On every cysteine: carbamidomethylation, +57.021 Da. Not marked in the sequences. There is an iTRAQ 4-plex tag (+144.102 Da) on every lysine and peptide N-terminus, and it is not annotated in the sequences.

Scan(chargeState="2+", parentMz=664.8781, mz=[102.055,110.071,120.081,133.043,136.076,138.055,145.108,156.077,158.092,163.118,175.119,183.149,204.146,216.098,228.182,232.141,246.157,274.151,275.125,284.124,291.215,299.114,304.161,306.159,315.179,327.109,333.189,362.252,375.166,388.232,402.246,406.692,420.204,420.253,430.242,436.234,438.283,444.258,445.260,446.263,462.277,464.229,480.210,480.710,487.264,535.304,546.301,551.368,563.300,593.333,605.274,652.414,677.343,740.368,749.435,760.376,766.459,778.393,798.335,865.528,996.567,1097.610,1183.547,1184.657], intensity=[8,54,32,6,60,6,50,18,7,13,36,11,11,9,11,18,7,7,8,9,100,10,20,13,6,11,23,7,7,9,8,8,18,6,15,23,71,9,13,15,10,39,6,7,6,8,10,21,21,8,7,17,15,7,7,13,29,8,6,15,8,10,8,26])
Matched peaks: 291.22: y1 | 438.28: y2 | 145.11: tag ion | 464.23: b3 | 120.08: imm F | 766.46: y5 | 436.23: a3 | 333.19: b2 | 563.30: b4 | 551.37: y3 | 232.14: b1 | 652.41: y4 | 677.34: b5 | 865.53: y6 | 760.38: b6-H2O | 204.15: a1 | 1097.61: y8 | 216.10: int. NT | 778.39: b6 | 996.57: y7 | 535.30: a4 | 749.44: y5-NH3 | 315.18: b2-H2O
Suggested sequence: STMVNTLFK
Reliability: confident
Modifications: only the fixed ones; Chemical formula: C54[13C]6H101N13[15N]2O16S; Share of listed intensity explained: 51%; Bonds covered: 8 of 8; Protein: Septin-9 (Septin12, A0A2R8VJU7); Position in protein: 61-69; Species: Mus musculus; Precursor neutral mass: 1327.742 Da

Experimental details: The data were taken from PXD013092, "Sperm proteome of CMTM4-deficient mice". Taxonomy: Mus musculus. Experimental condition: material: sperm; itraq mix: Cmtm4 knockout and wild type. Cleaved with trypsin. The spectra were recorded on Q Exactive.